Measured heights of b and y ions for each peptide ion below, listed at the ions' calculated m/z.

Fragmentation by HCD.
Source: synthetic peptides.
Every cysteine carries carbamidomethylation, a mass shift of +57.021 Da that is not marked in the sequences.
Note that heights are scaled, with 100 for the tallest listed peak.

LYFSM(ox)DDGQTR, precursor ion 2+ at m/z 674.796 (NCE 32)
175.119,33 <y1>;
276.167,14 <y2>;
277.155,99 <b2>;
404.225,4 <y3>;
419.672,11 <y7++>;
424.223,6 <b3>;
461.247,79 <y4>;
463.188,16 <y8++>;
536.722,19 <y9++>;
576.274,51 <y5>;
618.253,7 <y10++>;
691.301,68 <y6>;
838.336,35 <y7>;
925.368,100 <y8>;
1072.436,73 <y9>;
1073.424,43 <b9>

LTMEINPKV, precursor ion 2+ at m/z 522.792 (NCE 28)
118.086,3 <y1>;
215.139,38 <b2>;
246.181,4 <y2>;
343.234,26 <y3>;
415.726,11 <y7++>;
457.277,14 <y4>;
466.250,5 <y8++>;
475.222,7 <b4>;
570.361,21 <y5>;
588.306,2 <b5>;
699.404,37 <y6>;
702.349,1 <b6>;
830.444,100 <y7>;
931.492,43 <y8>

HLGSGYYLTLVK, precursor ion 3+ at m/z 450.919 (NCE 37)
147.113,50 <y1>;
246.181,69 <y2>;
251.150,100 <b2>;
308.172,17 <b3>;
359.265,20 <y3>;
452.225,53 <b5>;
460.313,52 <y4>;
573.397,39 <y5>;
615.289,36 <b6>;
736.460,16 <y6>;
778.352,13 <b7>

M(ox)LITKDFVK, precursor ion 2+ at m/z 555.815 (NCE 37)
147.113,100 <y1>;
246.181,26 <y2>;
261.127,80 <b2>;
318.689,2 <y5++>;
359.694,2 <b6++>;
369.213,5 <y6++>;
374.211,58 <b3>;
393.250,51 <y3>;
425.755,10 <y7++>;
433.228,1 <b7++>;
475.258,7 <b4>;
482.297,6 <y8++>;
508.277,46 <y4>;
603.353,2 <b5>;
636.372,37 <y5>;
718.380,17 <b6>;
737.419,99 <y6>;
850.503,72 <y7>;
865.449,10 <b7>;
963.587,11 <y8>